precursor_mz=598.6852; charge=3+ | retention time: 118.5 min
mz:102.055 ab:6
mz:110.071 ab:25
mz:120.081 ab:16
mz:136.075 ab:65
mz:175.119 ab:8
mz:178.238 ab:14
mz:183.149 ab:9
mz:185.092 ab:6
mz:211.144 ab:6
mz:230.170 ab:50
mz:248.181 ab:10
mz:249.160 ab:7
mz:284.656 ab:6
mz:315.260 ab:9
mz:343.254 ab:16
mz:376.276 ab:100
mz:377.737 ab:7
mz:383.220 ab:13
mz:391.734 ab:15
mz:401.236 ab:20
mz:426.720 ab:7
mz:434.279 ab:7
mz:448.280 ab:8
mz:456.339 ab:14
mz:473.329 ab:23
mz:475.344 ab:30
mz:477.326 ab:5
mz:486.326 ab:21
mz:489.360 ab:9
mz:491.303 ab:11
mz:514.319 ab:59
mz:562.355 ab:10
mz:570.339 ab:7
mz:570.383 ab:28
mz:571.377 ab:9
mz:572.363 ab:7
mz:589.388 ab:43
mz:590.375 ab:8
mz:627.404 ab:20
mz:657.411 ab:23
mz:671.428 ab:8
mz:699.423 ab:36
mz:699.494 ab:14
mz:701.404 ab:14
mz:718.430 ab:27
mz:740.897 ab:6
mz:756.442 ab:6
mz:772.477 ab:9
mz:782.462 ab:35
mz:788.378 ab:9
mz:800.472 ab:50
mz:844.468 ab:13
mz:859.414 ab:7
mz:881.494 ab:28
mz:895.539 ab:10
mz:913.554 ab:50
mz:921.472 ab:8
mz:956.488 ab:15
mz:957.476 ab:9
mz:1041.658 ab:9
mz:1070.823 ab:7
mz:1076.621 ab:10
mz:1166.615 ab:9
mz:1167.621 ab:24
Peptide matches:
* [TMT6plex]-ILNETLYENVK[TMT6plex] - 0.99
Mods: a TMT 6/10/11-plex tag on the N-terminus and a TMT 6/10/11-plex tag on K11
Monoisotopic mass: 1793.0340 Da
Precursor error: -0.2 ppm
Taxon: Felis catus
Stretches of unproven order: none
Explained peaks:
102.055 → imm E
136.075 → imm Y
230.170 → tag ion
315.260 → a1
343.254 → b1
376.276 → y1
456.339 → b2
475.344 → y2
570.383 → b3
571.377 → y3-H2O
572.363 → y3-NH3
589.388 → y3
671.428 → a4
699.423 → b4
701.404 → y4-NH3
718.430 → y4
772.477 → a5
782.462 → b5-H2O
800.472 → b5
881.494 → y5
895.539 → b6-H2O
913.554 → b6
1076.621 → b7

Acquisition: Origin (species): Felis catus. enzyme=trypsin. Analysis was carried out on Orbitrap Fusion Lumos.